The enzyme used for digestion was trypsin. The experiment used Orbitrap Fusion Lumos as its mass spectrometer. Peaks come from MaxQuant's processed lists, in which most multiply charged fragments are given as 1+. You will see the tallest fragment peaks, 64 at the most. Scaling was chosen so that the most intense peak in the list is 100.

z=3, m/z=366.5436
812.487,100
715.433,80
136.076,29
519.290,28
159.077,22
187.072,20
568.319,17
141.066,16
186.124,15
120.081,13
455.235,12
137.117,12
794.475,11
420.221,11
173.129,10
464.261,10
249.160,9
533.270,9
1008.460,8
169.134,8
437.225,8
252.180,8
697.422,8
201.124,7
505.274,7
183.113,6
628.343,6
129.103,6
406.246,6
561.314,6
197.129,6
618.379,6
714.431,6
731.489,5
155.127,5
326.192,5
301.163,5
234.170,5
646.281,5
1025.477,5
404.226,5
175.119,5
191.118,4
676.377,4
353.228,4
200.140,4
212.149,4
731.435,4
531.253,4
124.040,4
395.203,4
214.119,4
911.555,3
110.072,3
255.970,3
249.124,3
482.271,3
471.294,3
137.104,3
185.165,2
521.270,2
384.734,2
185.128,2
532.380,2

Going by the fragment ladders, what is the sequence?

The precursor, m/z 366.5436 with charge state 3+, has neutral mass 1096.609 Da.

From the C-terminus, the y series, with water plus one proton (19.018) as its origin:
y1 155.127: +136.109 = K(+8.01)
y2 252.180: +97.053 = P
y3 353.228: +101.048 = T
y4 482.271: +129.043 = E
y5 618.379: +136.108 = K(+8.01)
y6 715.433: +97.054 = P
y7 812.487: +97.054 = P
y8 911.555: +99.068 = V
From the last y ion to the whole peptide (MH+): 186.06 = possibly W, or A + D, or E + G (order not shown)

These steps get as far as <gap 186.06>VPPK[+8.0142]ETPK[+8.0142], leaving the gaps open.

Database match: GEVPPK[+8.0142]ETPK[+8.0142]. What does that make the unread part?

The gap of 186.06 is GE, calculated 186.064.
The peptide's calculated mass is 1096.610 Da.

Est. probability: 0.99
Assignments: 155.127 = y1, 252.180 = y2, 353.228 = y3, 482.271 = y4, 618.379 = y5, 715.433 = y6, 812.487 = y7, 911.555 = y8, 187.072 = b2, 137.117 = y1-H2O, 234.170 = y2-H2O, 464.261 = y4-H2O, 697.422 = y6-H2O, 794.475 = y7-H2O, 159.077 = a2, 169.134 = internal VP-CO, 197.129 = internal VP, 561.314 = internal PPK[+8.0142]ET